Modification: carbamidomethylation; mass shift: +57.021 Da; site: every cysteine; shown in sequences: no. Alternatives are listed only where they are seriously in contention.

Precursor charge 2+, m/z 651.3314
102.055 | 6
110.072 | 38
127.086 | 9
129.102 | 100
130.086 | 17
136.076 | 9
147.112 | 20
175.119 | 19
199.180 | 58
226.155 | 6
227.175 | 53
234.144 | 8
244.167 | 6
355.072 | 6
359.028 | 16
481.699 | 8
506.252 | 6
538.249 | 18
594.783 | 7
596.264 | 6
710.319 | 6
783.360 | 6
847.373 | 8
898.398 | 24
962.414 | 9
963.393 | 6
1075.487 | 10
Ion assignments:
* 147.112 = y1
* 234.144 = y2
* 596.264 = y5
* 710.319 = y6
* 847.373 = y7
* 962.414 = y8
* 481.699 = y8^2
* 1075.487 = y9
* 538.249 = y9^2
* 594.783 = y10^2
* 227.175 = b2
* 129.102 = y1-18
* 130.086 = y1-17
* 898.398 = y8-64
* 199.180 = a2
* 110.072 = imm. H
Possible peptides:
#1 ILIDHNTNM(+15.99)SK (very high)
Chemical formula: C54H92N16O19S
Calculated monoisotopic mass: 1300.6445 Da
Precursor mass error: +2.8 ppm
Cleavages seen: 8 of 10
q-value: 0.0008
Species: Dreissena polymorpha

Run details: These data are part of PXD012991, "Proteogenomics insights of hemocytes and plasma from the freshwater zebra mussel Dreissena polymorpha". The analysed material came from Dreissena polymorpha. The protein sample was treated with trypsin for digestion. Tandem mass spectra were obtained on Q Exactive.